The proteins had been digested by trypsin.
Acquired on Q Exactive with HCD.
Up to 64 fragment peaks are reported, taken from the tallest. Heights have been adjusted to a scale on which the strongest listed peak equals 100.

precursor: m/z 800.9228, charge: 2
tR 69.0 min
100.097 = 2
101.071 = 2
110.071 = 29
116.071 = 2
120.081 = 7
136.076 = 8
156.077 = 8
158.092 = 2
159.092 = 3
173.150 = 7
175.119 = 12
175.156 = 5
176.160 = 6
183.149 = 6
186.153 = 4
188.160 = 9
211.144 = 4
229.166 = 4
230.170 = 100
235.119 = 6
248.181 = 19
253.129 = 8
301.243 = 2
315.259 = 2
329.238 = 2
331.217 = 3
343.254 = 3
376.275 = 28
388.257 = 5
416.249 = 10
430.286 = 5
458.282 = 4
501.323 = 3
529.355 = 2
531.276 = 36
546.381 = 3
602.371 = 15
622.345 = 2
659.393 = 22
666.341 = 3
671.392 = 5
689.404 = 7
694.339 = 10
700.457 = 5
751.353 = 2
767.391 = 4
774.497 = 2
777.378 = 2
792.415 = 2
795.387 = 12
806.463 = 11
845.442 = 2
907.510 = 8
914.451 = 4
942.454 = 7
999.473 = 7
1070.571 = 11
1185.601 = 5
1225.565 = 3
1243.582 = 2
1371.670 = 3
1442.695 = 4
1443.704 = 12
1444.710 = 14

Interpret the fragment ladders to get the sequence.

Precursor at m/z 800.9228 and 2+, hence neutral mass 1599.831 Da.

y ions, from the C-terminus, starting at water plus a proton (19.018):
y1 376.275: +357.257 = K(+229.16)
y3 602.371: +226.096 = possibly E + P
y4 659.393: +57.022 = G
y5 806.463: +147.070 = F
y6 907.510: +101.047 = T
y7 1070.571: +163.061 = Y
y8 1185.601: +115.030 = D
MH+ - last y ion: 415.24 = W with the terminal +229.16

b series read N-terminus first; origin at a proton (1.007):
b1 416.249: +415.242 = W with the terminal +229.16
b2 531.276: +115.027 = D
b3 694.339: +163.063 = Y
b4 795.387: +101.048 = T
b5 942.454: +147.067 = F
b6 999.473: +57.019 = G
b8 1225.565: +226.092 = possibly E + P
End of the b ladder to MH+ - H2O: 357.26 = K(+229.16)

From these steps alone: (tmt)-WDYTFG<226.092>K(tmt).

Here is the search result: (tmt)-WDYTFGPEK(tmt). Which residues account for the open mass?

- PE: calculated 226.095, observed 226.092
Calculated mass 1599.834 Da; observed 1599.831 Da.

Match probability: 0.99
Peak assignments:
120.08  Imm-F
136.08  Imm-Y
159.09  Imm-W
230.17  tag ion
376.28  y1
388.26  a1
416.25  b1
531.28  b2
602.37  y3
659.39  y4
666.34  a3
694.34  b3
767.39  a4
777.38  b4-H2O
792.42  precursor-NH3^2
795.39  b4
806.46  y5
907.51  y6
942.45  b5
999.47  b6
1070.57  y7
1185.60  y8
1225.57  b8